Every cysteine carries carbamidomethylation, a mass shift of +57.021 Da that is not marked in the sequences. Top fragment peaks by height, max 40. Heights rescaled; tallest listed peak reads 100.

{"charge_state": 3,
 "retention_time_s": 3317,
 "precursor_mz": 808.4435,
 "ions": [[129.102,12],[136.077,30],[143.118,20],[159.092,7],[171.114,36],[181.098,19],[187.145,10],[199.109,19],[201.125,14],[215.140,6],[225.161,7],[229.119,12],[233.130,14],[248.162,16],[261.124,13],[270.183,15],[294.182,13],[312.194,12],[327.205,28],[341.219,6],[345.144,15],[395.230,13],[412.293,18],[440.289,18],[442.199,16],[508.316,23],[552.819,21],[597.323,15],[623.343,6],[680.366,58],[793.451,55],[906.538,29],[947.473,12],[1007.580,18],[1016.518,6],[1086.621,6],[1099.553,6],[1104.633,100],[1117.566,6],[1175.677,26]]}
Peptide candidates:
#1 GLVGIGEASYSTIAPTIIGDLFTK [confident]
Modified residues: none | Chemical formula: C111H179N25O35 | Theoretical neutral mass: 2422.2995 Da | Error: +3.8 ppm | Share of listed intensity explained: 90% | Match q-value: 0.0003 | Taxon: Homo sapiens | Precursor neutral mass: 2422.309 Da
Ion assignments: y1-H2O 129.10 | immonium Y 136.08 | a2 143.12 | b2 171.11 | internal PT-H2O 181.10 | internal TI-CO 187.15 | internal PT 199.11 | internal DL-CO 201.13 | internal TI 215.14 | internal DL 229.12 | y2 248.16 | b3 270.18 | internal PTI-H2O 294.18 | internal PTI 312.19 | b4 327.21 | internal GEAS 345.14 | y3 395.23 | a5 412.29 | b5 440.29 | y4 508.32 | y10²⁺ 552.82 | internal PTIIGD 597.32 | y5 623.34 | y6 680.37 | y7 793.45 | y8 906.54 | y9 1007.58 | b11-H2O 1016.52 | y10-H2O 1086.62 | y10 1104.63 | b12-H2O 1117.57 | y11 1175.68

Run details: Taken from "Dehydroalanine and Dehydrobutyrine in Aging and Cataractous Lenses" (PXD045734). Biological source: Homo sapiens. Experimental condition: material: lens fiber cells; extract: urea-insoluble fraction. Enzymatic digestion was performed using trypsin. The fragmentation method was HCD, and the measurements were made on Q Exactive.